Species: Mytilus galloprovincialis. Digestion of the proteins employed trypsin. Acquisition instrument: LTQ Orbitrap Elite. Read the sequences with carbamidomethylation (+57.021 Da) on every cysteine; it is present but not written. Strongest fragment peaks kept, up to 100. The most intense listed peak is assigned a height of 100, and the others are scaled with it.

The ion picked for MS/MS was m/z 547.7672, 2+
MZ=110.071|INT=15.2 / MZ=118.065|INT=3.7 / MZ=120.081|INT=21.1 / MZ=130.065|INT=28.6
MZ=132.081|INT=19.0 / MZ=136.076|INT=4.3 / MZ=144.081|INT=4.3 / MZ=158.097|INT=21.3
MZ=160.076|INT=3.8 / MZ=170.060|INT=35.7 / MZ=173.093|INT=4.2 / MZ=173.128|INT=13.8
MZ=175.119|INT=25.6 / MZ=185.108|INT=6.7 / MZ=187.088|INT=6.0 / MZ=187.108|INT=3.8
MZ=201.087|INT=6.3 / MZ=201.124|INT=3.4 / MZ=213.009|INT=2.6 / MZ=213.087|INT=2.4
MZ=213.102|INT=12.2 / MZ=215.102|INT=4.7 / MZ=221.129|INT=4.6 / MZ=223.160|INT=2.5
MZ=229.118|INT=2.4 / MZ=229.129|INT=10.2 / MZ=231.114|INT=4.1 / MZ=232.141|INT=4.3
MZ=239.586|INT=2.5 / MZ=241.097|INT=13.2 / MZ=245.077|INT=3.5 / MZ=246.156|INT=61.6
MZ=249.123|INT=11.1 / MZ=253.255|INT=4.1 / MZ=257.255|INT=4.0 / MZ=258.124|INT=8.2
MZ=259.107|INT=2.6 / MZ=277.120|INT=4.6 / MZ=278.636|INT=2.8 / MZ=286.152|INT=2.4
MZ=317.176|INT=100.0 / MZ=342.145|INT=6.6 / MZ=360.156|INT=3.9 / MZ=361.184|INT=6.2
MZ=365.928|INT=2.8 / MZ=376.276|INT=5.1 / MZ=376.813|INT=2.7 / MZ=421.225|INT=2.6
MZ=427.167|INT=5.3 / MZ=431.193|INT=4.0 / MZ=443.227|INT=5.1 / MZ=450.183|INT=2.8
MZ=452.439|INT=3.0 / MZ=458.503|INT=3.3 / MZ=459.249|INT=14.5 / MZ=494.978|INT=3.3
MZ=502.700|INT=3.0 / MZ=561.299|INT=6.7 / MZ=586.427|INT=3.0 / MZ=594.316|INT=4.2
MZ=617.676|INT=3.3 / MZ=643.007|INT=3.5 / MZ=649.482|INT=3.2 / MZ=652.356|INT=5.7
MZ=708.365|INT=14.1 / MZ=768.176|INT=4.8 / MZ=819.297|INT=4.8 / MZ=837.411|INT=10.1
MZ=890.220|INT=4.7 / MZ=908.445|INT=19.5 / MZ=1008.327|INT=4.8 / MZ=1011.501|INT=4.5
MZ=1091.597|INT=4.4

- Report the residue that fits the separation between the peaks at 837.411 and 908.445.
  A gap of 71.034 fits alanine (A), residue mass 71.037.

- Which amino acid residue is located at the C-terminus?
  R, arginine.

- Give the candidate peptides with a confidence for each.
  * WAEFTVDAR | 99%

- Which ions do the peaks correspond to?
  {"y1": 175.119, "y2": 246.156, "y3": 361.184, "y5": 561.299, "y6": 708.365, "y7": 837.411, "y8": 908.445, "b2": 258.124, "y2-NH3": 229.129, "y4-NH3": 443.227, "imm(F)": 120.081}

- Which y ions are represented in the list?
  y1, y2, y3, y5, y6, y7 and y8.